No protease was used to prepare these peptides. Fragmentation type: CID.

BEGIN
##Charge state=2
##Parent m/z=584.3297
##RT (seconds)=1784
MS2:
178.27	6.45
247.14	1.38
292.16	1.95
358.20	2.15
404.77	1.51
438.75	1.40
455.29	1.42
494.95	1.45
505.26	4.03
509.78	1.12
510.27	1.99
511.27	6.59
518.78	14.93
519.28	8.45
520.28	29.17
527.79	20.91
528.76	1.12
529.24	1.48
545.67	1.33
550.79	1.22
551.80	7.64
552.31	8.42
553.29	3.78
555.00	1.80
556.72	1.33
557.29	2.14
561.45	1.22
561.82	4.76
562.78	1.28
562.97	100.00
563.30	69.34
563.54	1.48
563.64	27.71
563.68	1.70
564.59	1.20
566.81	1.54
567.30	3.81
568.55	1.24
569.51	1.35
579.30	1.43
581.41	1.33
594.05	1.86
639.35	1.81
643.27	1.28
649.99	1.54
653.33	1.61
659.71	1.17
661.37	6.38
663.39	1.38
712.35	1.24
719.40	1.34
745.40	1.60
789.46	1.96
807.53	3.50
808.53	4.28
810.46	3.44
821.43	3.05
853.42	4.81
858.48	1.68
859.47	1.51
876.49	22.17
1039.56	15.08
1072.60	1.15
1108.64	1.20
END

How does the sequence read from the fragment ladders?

The neutral mass calculated from the precursor m/z 584.3297 and charge 2+ is 1166.645 Da.

Reading from the C-terminal end, the y series starts at water plus a proton (19.018):
y? 358.20: +339.18 = a gap (residues unknown)
y? 505.26: +147.06 = F
y? 661.37: +156.11 = R
y? 789.46: +128.09 = K
y? 876.49: +87.03 = S
y? 1039.56: +163.07 = Y
From the last y ion to the intact peptide (MH+): 128.09 = K

b-ion series, N-terminus onward, starting at 1.007 (a proton):
b2 292.16: +291.15 = perhaps K + Y (order unknown)
b? 663.39: +371.23 = a gap (residues unknown)
b? 810.46: +147.07 = F
Gap between the last b ion and the whole peptide (MH+, less water): 339.18 = a gap (residues unknown)

From these steps alone: KYSKRF[gap 339.18].

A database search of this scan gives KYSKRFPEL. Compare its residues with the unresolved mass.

- PEL: calculated 339.179, observed 339.18
Whole peptide: calculated 1166.645 Da, measured 1166.645.

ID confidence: 99%
Peaks accounted for:
- 358.20: y3
- 505.26: y4
- 661.37: y5
- 789.46: y6
- 876.49: y7
- 438.75: y7²⁺
- 1039.56: y8
- 520.28: y8²⁺
- 292.16: b2
- 663.39: b5
- 810.46: b6
- 518.78: b8²⁺
- 858.48: y7-H2O
- 859.47: y7-NH3
- 511.27: y8-H2O²⁺
- 509.78: b8-H2O²⁺
- 510.27: b8-NH3²⁺